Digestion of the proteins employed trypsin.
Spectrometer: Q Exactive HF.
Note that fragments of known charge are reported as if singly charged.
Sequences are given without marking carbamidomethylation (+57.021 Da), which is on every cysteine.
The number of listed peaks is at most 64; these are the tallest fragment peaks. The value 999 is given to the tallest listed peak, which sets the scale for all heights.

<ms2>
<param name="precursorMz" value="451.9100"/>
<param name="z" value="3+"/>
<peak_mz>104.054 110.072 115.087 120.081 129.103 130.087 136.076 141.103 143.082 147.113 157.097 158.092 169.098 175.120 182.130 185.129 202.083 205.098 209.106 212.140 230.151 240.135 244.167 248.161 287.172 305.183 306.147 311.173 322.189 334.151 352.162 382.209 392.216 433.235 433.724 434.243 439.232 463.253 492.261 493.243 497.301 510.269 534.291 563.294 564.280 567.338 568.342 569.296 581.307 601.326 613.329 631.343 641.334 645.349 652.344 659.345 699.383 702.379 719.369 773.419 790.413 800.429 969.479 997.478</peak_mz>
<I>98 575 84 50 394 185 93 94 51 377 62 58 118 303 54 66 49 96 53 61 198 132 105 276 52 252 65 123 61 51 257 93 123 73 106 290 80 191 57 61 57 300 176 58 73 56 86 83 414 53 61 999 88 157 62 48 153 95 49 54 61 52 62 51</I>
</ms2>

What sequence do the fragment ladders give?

In neutral form, the 3+ precursor at m/z 451.9100 has a mass of 1352.708 Da.

y ions read from the C-terminal end; the starting point is water plus a proton (19.018):
y1 147.113: +128.095 = K
y2 248.161: +101.048 = T
y3 305.183: +57.022 = G
y4 392.216: +87.033 = S
y5 463.253: +71.037 = A
y6 534.291: +71.038 = A
y7 631.343: +97.052 = P
y8 702.379: +71.036 = A
y9 773.419: +71.040 = A
The whole peptide (MH+) lies 580.30 above the last y ion, matching a gap that this step does not resolve

b fragments, read from the N-terminus, starting with one proton (1.007):
b 439.232: +438.225 = a gap that this step does not resolve
b 510.269: +71.037 = A
b 581.307: +71.038 = A
b 652.344: +71.037 = A

Combined: [gap 438.225]AAAAPAASGTK. These steps give only the mass of each gap.

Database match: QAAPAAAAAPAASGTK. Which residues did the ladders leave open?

Gap 438.225 -> QAAPA (438.223)
Peptide mass: 1352.705 Da (calculated).

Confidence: very strong
Fragment ions: [(631.343, "y7"), (581.307, "b7"), (129.103, "y1-H2O"), (147.113, "y1"), (510.269, "b6"), (248.161, "y2"), (305.183, "y3"), (230.151, "y2-H2O"), (463.253, "y5"), (130.087, "y1-NH3"), (534.291, "y6"), (240.135, "internal AAP"), (311.173, "internal AAPA"), (392.216, "y4"), (169.098, "internal AP"), (702.379, "y8"), (141.103, "internal AP-CO"), (382.209, "internal PAAAA"), (115.087, "internal AA-CO"), (569.296, "y14-NH3++"), (439.232, "b5"), (564.280, "b7-NH3"), (652.344, "b8"), (613.329, "y15++"), (493.243, "b6-NH3"), (563.294, "b7-H2O"), (492.261, "b6-H2O"), (773.419, "y9"), (287.172, "y3-H2O"), (143.082, "internal AA")]